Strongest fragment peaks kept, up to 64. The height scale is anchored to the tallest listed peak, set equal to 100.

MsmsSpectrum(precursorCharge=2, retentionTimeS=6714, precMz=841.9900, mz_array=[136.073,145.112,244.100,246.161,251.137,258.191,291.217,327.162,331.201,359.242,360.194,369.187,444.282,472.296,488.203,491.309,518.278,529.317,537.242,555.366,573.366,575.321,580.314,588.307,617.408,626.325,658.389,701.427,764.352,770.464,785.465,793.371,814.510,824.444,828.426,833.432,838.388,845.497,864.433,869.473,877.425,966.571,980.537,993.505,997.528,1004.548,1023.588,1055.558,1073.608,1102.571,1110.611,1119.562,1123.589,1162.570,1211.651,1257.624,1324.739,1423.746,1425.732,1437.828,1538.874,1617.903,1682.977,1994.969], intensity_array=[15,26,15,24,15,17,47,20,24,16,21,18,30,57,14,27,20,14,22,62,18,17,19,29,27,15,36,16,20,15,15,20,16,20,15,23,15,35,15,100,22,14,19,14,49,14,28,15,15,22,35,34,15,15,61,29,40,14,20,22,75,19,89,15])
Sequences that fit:
1. (+144.10)-TLLTLQPGGVSSPIR - 70%
2. (+144.10)-TLITLQPGGVSSPIR - 30%
Mass alone cannot separate the I and L versions.
Fragment ions for the leading candidate:
- 869.473: y9
- 1682.977: precursor
- 555.366: b4-H2O
- 1211.651: y12
- 997.528: y10
- 1324.739: y13
- 658.389: y6
- 1110.611: y11
- 246.161: b1
- 1437.828: y14
- 573.366: b4
- 359.242: b2
- 814.510: b6

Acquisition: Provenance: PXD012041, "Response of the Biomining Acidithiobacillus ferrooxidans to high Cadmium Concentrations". Biological source: Acidithiobacillus ferrooxidans ATCC 53993. The sample: strain: ATCC 53993; material: cells; itraq mix: control (114), adapted to 100 mM CdSO4 (115), 60 min shock in 75 mM CdSO4 (116). Peptides were produced with trypsin as the protease. Instrument: TripleTOF 5600.